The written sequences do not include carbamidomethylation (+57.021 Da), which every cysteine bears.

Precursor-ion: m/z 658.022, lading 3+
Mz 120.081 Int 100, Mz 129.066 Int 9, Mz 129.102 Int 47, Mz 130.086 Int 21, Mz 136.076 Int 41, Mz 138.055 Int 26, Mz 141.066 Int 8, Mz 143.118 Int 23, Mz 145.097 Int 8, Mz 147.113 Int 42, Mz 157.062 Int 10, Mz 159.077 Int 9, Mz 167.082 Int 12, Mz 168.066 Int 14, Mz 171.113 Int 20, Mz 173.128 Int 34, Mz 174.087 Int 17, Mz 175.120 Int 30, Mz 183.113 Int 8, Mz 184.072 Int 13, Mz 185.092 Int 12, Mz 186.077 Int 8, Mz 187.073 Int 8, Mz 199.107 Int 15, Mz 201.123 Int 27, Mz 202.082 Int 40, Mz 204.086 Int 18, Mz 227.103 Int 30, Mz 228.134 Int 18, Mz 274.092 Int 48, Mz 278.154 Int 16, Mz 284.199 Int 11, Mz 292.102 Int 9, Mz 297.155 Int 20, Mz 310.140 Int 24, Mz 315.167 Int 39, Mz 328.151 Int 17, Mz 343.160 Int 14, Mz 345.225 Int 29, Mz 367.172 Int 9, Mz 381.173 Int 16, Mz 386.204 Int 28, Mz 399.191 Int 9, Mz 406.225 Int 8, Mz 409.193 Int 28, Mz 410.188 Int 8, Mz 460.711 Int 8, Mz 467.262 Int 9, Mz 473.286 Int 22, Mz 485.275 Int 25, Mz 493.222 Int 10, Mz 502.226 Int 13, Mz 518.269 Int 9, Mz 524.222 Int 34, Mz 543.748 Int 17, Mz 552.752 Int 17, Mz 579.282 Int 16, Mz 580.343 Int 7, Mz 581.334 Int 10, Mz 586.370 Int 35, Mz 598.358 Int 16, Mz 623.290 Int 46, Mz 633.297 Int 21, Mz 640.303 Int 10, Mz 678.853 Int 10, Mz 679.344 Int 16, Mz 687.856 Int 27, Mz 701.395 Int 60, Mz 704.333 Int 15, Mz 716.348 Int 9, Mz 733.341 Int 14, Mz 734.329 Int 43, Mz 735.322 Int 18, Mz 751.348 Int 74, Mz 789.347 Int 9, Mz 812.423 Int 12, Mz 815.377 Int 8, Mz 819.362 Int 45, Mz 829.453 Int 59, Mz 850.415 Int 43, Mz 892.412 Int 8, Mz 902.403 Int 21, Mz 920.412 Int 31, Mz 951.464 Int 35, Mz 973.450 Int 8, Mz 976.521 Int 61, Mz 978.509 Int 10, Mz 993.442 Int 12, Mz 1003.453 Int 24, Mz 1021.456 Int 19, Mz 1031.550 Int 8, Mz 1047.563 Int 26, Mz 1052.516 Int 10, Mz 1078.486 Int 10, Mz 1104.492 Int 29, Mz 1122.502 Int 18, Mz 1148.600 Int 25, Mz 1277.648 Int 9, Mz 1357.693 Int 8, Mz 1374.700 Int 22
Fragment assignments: y1 +R = 175.120, y3 +GL = 345.225, y4 +Q = 473.286, y5 +L = 586.370, y6 +D = 701.395, y7 +Q = 829.453, y8 +F = 976.521, y9 +A = 1047.563, y10 +T = 1148.600, y11 +E = 1277.648, y12 +P = 1374.700, y12 2+ = 687.856, b2 +NS = 202.082, b3 +I = 315.167, b4 +A = 386.204, b5 +V = 485.275, b6 +L = 598.358, y7-NH3 = 812.423, y7-H2O 2+ = 406.225, y12-H2O 2+ = 678.853, y12-NH3 2+ = 679.344, b2-H2O = 184.072, b3-H2O = 297.155, b5-H2O = 467.262, b6-H2O = 580.343, b6-NH3 = 581.334, a2 = 174.087, int IAV = 284.199, int PET-H2O = 310.140, int PET = 328.151, imm. F = 120.081
Call: NSIAVLPETAFQDLQGLR
Confidence in the match: 0.99
Not ruled out: none found
Modified residues: none; Formula: C87H142N24O28; Monoisotopic mass: 1971.0425 Da; Bonds covered: 15 of 17; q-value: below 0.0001; Residues whose order the peaks leave open: N1-S2, G16-L17

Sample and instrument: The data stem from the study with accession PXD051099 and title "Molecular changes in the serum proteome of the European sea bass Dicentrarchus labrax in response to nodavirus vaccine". Sample species: Dicentrarchus labrax. Digestion protease: trypsin. Which instrument? Orbitrap Exploris 480.